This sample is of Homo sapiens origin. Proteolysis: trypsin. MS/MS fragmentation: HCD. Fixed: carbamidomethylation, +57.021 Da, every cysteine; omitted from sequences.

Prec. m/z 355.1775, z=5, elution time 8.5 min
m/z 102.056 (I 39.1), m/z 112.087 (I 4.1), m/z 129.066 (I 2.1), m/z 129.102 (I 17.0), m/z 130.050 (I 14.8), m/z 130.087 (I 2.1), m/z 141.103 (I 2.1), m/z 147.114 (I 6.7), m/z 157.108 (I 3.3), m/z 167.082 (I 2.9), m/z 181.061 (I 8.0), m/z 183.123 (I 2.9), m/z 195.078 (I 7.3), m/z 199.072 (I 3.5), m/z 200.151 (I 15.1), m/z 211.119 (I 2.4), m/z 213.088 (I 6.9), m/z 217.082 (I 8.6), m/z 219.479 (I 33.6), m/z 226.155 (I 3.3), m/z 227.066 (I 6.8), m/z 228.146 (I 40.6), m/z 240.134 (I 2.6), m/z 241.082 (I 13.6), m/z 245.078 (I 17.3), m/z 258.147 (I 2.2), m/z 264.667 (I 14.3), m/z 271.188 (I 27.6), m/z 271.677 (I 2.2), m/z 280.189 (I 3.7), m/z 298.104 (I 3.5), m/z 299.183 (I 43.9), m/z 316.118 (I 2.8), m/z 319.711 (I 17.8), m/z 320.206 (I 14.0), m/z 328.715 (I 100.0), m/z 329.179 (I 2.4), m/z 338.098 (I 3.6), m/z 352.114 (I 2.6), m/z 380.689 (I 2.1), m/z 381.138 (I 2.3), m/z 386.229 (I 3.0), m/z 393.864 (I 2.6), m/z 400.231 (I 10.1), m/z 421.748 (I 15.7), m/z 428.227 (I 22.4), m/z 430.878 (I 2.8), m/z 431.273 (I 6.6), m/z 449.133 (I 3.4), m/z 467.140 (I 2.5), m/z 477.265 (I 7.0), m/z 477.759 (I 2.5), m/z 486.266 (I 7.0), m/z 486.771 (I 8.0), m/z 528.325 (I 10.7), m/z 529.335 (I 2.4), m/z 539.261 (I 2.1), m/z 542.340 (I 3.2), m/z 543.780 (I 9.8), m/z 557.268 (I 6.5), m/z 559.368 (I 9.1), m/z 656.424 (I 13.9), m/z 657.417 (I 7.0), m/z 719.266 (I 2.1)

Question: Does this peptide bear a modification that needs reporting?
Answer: No, none to report.

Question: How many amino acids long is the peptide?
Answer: A total of 15 residues.

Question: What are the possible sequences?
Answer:
#1 RAAEEEDEADPKRQK 0.99

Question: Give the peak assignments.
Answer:
102.056	imm E
112.087	imm R-NH3
129.102	y1-H2O+
130.087	y1-NH3+
147.114	y1+
200.151	a2+
211.119	b2-NH3+
213.088	int. DP
217.082	int. ED-CO
219.479	y5+++
226.155	int. PK
227.066	int. ED-H2O
228.146	b2+
245.078	int. ED
258.147	y2-NH3+
271.188	a3+
271.677	y4-NH3++
280.189	y4++
299.183	b3+
320.206	y5-NH3++
328.715	y5++
386.229	y6++
400.231	a4+
421.748	y7++
428.227	b4+
431.273	y3+
477.265	y8-H2O++
477.759	y8-NH3++
486.266	y8++
486.771	y8++ iso1
539.261	y14+++
542.340	y4-NH3+
543.780	y9++
557.268	b5+
559.368	y4+
656.424	y5+

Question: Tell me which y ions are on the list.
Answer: y1, y3, y4, y5, y6, y7, y8, y9 and y14.

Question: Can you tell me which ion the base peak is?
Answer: m/z 328.715 is labelled y5++, which refers to the last 5 residues (PKRQK), charge 2+.

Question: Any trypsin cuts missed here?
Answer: The enzyme failed to cut after R1, K12 and R13, giving a count of 3.

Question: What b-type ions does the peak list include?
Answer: b2, b3, b4 and b5.